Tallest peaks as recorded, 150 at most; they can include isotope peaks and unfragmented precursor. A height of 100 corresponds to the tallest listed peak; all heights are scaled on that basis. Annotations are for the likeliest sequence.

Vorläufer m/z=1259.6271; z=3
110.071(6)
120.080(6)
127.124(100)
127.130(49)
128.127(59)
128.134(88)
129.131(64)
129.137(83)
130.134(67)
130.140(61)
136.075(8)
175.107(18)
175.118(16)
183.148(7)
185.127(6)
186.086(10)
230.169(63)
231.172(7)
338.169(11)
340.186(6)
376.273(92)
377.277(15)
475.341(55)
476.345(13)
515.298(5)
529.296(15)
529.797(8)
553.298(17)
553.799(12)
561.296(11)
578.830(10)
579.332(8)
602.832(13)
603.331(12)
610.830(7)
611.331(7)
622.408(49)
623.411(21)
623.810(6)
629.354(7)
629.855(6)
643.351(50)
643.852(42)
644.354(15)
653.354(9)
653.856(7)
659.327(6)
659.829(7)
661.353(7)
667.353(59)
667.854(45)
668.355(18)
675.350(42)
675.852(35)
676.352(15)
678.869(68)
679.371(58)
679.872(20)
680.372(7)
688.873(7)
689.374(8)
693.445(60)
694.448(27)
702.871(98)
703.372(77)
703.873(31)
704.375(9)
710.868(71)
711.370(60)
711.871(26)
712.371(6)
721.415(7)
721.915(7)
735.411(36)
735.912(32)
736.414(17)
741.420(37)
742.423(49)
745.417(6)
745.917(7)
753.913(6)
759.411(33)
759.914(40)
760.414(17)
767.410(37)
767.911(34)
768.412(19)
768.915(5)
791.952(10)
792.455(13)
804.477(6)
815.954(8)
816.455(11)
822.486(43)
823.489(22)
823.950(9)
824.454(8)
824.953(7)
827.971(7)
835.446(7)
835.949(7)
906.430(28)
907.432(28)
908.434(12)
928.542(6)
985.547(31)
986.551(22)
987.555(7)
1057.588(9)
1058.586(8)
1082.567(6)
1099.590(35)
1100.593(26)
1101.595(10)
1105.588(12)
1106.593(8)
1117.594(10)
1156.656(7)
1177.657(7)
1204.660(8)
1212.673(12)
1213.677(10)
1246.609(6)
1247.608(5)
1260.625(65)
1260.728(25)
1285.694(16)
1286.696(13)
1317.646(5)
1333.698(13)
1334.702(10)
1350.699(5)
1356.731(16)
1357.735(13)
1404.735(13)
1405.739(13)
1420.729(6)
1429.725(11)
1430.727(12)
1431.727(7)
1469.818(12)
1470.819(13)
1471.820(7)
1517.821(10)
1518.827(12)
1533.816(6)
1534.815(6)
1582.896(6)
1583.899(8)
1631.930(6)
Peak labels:
376.273  y1 +K[TMT6plex]
475.341  y2 +V
622.408  y3 +F
693.445  y4 +A
822.486  y5 +E
985.547  y6 +Y
1099.590  y7 +N
1212.673  y8 +I
1429.725  y10 +GC[Carbamidomethyl]
561.296  b5++
610.830  b6++ +V
675.350  b7++ +E
1420.729  b8 +A
710.868  b8++
1533.816  b9 +L
767.410  b9++
823.950  b10++ +L
804.477  y5-H2O
1082.567  y7-NH3
928.542  b4-CH4SO
1057.588  b5-CH4SO
1156.656  b6-CH4SO
1285.694  b7-CH4SO
1356.731  b8-CH4SO
1469.818  b9-CH4SO
1582.896  b10-CH4SO
120.080  imm(F)
136.075  imm(Y)
230.169  tag ion
127.124  reporter ion
127.130  reporter ion
128.127  reporter ion
128.134  reporter ion
129.131  reporter ion
129.137  reporter ion
130.134  reporter ion
130.140  reporter ion
231.172  tag ion 13C
377.277  y1 13C
476.345  y2 13C
611.331  b6++ 13C
623.411  y3 13C
675.852  b7++ 13C
676.352  b7++ 13C2
694.448  y4 13C
711.370  b8++ 13C
711.871  b8++ 13C2
712.371  b8++ 13C3
767.911  b9++ 13C
768.412  b9++ 13C2
768.915  b9++ 13C3
823.489  y5 13C
824.454  b10++ 13C
824.953  b10++ 13C2
986.551  y6 13C
987.555  y6 13C2
1058.586  b5-CH4SO 13C
1100.593  y7 13C
1101.595  y7 13C2
1213.677  y8 13C
1286.696  b7-CH4SO 13C
1357.735  b8-CH4SO 13C
1430.727  y10 13C
1431.727  y10 13C2
1470.819  b9-CH4SO 13C
1471.820  b9-CH4SO 13C2
1534.815  b9 13C
1583.899  b10-CH4SO 13C
Best hit: [TMT6plex]-M[Oxidation]K[TMT6plex]EEEVEALLAGQEDSNGC[Carbamidomethyl]INYEAFVK[TMT6plex]
Probability correct: 99%
Modified residues: a TMT 6/10/11-plex tag on the N-terminus, oxidation on M1, a TMT 6/10/11-plex tag on K2, carbamidomethylation on C19 and a TMT 6/10/11-plex tag on K27 | Elemental formula: C155[13C]12H265N36[15N]3O55S2 | Calculated mass: 3775.8893 Da | Mass error: -7.9 ppm | Matched intensity: 54% | Backbone bonds with an ion: 15 of 26 | Precursor neutral mass: 3775.859 Da | Order not shown by the fragments: M1-E5, A11-N17, G18-C19

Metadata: Digestion of the proteins employed trypsin. Which fragmentation method? HCD.